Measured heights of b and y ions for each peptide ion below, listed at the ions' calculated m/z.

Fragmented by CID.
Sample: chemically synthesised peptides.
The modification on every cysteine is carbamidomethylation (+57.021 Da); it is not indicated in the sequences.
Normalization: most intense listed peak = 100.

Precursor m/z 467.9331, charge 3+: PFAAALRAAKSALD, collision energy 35
245.128	12	b(2)
247.129	2	y(2)
316.166	4	b(3)
364.216	2	b(7)^2
387.203	3	b(4)
399.735	7	b(8)^2
405.198	2	y(4)
435.253	3	b(9)^2
458.240	1	b(5)
499.301	5	b(10)^2
508.298	5	y(10)^2
533.293	2	y(5)
542.817	2	b(11)^2
543.817	25	y(11)^2
571.324	1	b(6)
579.336	100	y(12)^2
634.877	4	b(13)^2
652.870	88	y(13)^2
675.367	1	y(7)
869.499	2	b(9)

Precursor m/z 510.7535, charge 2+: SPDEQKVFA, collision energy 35
185.092	9	b(2)
237.123	66	y(2)
300.119	13	b(3)
336.192	3	y(3)
343.161	2	b(6)^2
361.198	2	y(6)^2
392.695	9	b(7)^2
418.711	7	y(7)^2
429.162	20	b(4)
464.287	18	y(4)
466.230	94	b(8)^2
467.237	54	y(8)^2
557.220	16	b(5)
592.345	23	y(5)
685.315	23	b(6)
721.388	12	y(6)
784.384	100	b(7)
836.415	23	y(7)
931.452	9	b(8)

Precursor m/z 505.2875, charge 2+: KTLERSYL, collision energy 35
230.150	5	b(2)
295.165	3	y(2)
390.716	2	y(6)^2
439.740	31	b(7)^2
441.240	2	y(7)^2
472.277	3	b(4)
538.298	11	y(4)
628.378	3	b(5)
667.341	16	y(5)
715.410	2	b(6)
780.425	58	y(6)
878.473	3	b(7)
881.473	100	y(7)

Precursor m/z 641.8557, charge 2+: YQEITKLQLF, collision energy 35
279.170	29	y(2)
292.129	57	b(2)
375.231	2	y(6)^2
407.229	6	y(3)
421.172	37	b(3)
431.773	1	y(7)^2
438.745	2	b(7)^2
496.295	1	y(8)^2
502.774	24	b(8)^2
520.313	8	y(4)
534.256	35	b(4)
559.316	70	b(9)^2
560.324	30	y(9)^2
648.408	15	y(5)
749.456	57	y(6)
763.398	11	b(6)
862.540	38	y(7)
876.483	22	b(7)
991.582	100	y(8)
1004.541	65	b(8)
1117.625	10	b(9)

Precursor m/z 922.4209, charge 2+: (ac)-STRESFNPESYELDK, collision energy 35
262.140	2	y(2)
375.224	13	y(3)
387.199	3	b(3)
481.222	2	b(8)^2
504.266	9	y(4)
516.241	5	b(4)
589.260	2	b(10)^2
603.273	5	b(5)
667.330	13	y(5)
735.313	2	b(12)^2
750.342	20	b(6)
754.362	30	y(6)
791.855	1	b(13)^2
807.376	2	y(13)^2
849.368	2	b(14)^2
857.900	4	y(14)^2
864.385	100	b(7)
883.404	6	y(7)
961.437	7	b(8)
980.457	45	y(8)
1090.480	46	b(9)
1094.500	11	y(9)
1177.512	25	b(10)
1241.568	3	y(10)
1328.600	5	y(11)
1340.575	21	b(11)
1457.643	3	y(12)
1469.618	39	b(12)
1582.702	18	b(13)
1697.729	27	b(14)

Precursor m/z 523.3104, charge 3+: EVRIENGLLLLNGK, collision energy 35
159.592	3	y(3)^2
204.134	2	y(2)
272.676	6	y(5)^2
318.177	15	y(3)
329.218	31	y(6)^2
371.198	2	b(6)^2
385.219	3	b(3)
385.760	5	y(7)^2
399.709	5	b(7)^2
414.271	3	y(8)^2
431.261	74	y(4)
456.251	56	b(8)^2
471.293	3	y(9)^2
498.303	6	b(4)
512.793	36	b(9)^2
535.814	2	y(10)^2
544.345	93	y(5)
569.335	34	b(10)^2
625.877	12	b(11)^2
627.346	5	b(5)
657.429	100	y(6)
670.406	6	y(12)^2
682.898	4	b(12)^2
711.409	2	b(13)^2
741.389	3	b(6)
770.513	3	y(7)
798.410	9	b(7)
827.535	2	y(8)
911.495	17	b(8)
1024.579	4	b(9)

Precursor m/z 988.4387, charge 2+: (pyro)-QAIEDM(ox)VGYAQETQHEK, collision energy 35
296.160	1	b(3)
413.214	8	y(3)
425.203	3	b(4)
540.230	16	b(5)
541.273	6	y(4)
595.775	2	y(10)^2
642.321	19	y(5)
645.310	3	y(11)^2
687.265	42	b(6)
718.827	26	y(12)^2
771.363	19	y(6)
776.341	17	y(13)^2
786.334	12	b(7)
840.862	11	y(14)^2
843.355	19	b(8)
897.404	6	y(15)^2
899.422	25	y(7)
915.386	2	b(16)^2
970.459	66	y(8)
1006.419	6	b(9)
1077.456	3	b(10)
1133.522	22	y(9)
1190.544	100	y(10)
1289.612	22	y(11)
1334.557	4	b(12)
1436.647	4	y(12)
1551.674	2	y(13)
1700.722	4	b(15)
1829.765	5	b(16)